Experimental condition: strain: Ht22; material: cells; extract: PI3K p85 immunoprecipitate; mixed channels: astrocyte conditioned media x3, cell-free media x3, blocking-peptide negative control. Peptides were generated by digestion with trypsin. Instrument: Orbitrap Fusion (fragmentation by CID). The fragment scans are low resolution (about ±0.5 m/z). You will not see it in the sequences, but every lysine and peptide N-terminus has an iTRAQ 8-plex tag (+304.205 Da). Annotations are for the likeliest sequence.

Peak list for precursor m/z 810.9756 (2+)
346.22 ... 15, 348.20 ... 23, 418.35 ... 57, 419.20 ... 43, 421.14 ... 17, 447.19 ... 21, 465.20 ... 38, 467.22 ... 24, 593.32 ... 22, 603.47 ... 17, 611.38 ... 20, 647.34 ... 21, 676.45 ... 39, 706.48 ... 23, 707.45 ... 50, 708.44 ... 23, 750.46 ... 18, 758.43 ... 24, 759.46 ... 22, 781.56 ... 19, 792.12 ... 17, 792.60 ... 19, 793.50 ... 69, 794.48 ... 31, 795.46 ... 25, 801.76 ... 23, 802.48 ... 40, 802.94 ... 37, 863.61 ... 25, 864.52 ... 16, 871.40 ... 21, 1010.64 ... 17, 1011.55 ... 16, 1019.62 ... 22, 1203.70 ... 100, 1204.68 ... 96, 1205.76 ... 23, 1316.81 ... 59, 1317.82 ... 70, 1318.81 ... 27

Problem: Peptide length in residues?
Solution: It contains 10 residues.

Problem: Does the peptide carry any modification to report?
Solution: No.

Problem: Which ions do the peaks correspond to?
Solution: {"y4": 611.38, "y5 +F": 758.43, "y6 +L": 871.40, "y9 +GQF": 1203.70, "b1 +I": 418.35, "b3 +GQ": 603.47, "b4 +F": 750.46, "b5 +L": 863.61, "b6 +F": 1010.64, "y4-H2O": 593.32, "a2": 447.19, "parent-H2O++": 801.76, "parent-NH3++": 802.94, "b5 iso1": 864.52, "y9 iso1": 1204.68}

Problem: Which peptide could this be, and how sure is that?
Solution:
* IGQFLFWHLR [very likely, 95%]